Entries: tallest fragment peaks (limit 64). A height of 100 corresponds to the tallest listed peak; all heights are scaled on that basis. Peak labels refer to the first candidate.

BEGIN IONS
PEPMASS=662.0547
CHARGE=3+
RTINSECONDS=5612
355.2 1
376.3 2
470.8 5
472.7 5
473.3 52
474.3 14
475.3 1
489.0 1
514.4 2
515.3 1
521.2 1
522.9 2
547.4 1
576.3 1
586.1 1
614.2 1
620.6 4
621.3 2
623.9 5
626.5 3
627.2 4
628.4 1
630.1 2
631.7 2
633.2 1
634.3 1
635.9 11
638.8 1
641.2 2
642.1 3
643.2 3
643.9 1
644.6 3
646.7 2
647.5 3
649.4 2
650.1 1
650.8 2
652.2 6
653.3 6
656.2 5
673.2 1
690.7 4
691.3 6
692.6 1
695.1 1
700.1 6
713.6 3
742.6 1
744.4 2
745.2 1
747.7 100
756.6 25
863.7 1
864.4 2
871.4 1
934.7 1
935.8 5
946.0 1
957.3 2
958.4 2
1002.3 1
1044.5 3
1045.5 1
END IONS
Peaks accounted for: 473.3 = y2, 474.3 = y2+i, 747.7 = b13-H2O^2, 756.6 = b13^2, 957.3 = b7, 1044.5 = b8, 1045.5 = b8+i
Candidate sequences:
1. [TMT6plex]-QQGVDSLSPVASLPK[TMT6plex] (99%)
Elemental formula: C82[13C]8H152N20[15N]2O27
Theoretical neutral mass: 1983.1406 Da
Explained intensity: 58%
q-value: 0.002
Observed mass: 1983.142 Da

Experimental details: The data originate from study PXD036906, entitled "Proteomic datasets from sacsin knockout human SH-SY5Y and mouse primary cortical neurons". The analysed material came from Mus musculus. The protease used was trypsin. The fragmentation method was CID. MS2 resolution: low (0.5 m/z tolerance).